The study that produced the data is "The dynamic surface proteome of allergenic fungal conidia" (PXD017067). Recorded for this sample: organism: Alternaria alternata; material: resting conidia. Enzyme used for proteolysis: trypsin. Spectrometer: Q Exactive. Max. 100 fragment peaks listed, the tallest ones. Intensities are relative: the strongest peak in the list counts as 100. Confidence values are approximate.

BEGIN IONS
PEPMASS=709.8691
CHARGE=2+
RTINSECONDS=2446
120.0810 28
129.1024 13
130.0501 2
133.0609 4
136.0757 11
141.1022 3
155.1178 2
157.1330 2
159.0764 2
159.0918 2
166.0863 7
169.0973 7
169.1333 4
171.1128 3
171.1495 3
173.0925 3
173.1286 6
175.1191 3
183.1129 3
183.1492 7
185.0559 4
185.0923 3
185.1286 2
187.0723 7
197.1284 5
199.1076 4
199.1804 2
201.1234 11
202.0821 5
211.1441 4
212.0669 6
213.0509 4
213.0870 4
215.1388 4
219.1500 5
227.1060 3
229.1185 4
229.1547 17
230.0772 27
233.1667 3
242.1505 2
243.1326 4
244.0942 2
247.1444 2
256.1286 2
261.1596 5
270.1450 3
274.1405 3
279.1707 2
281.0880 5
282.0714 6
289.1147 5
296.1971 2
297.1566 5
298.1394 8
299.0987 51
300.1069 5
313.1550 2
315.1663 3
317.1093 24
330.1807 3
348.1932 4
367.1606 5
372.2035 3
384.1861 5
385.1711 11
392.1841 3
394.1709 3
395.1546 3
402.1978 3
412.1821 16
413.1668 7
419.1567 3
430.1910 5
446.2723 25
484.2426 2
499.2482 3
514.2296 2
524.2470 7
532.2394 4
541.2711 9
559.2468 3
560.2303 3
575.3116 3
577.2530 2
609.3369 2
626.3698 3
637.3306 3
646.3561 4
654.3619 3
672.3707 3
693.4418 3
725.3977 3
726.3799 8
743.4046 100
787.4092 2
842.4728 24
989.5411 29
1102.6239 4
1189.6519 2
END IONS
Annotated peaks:
  446.2723 y4
  575.3116 y5 +E
  646.3561 y6 +A
  743.4046 y7 +P
  372.2035 y7++
  842.4728 y8 +V
  989.5411 y9 +F
  1102.6239 y10 +L
  1189.6519 y11 +S
  230.0772 b2 +DN
  317.1093 b3 +S
  430.1910 b4 +L
  185.1286 y2-H2O
  315.1663 y6-NH3++
  725.3977 y7-H2O
  726.3799 y7-NH3
  212.0669 b2-H2O
  213.0509 b2-NH3
  299.0987 b3-H2O
  412.1821 b4-H2O
  413.1668 b4-NH3
  559.2468 b5-H2O
  560.2303 b5-NH3
  202.0821 a2
  289.1147 a3
  402.1978 a4
  141.1022 internal PA-CO
  169.0973 internal PA
  169.1333 internal VP-CO
  173.1286 internal SL-CO
  183.1129 internal SL-H2O
  197.1284 internal VP
  201.1234 internal SL
  219.1500 internal FV-CO
  233.1667 internal LF-CO
  247.1444 internal FV
  261.1596 internal LF
  298.1394 internal PAE
  330.1807 internal SLF-H2O
  348.1932 internal SLF
  385.1711 internal PAES
  541.2711 internal PAESR
  120.0810 Imm-F
Best match: DNSLFVPAESRLA (almost certain)
Mods: none
Elemental formula: C62H99N17O21
Precursor mass error: +2.5 ppm
Precursor neutral mass: 1417.724 Da
Peptide ends: one end was not made by the enzyme
Order taken from the database: D1-N2, S10-A13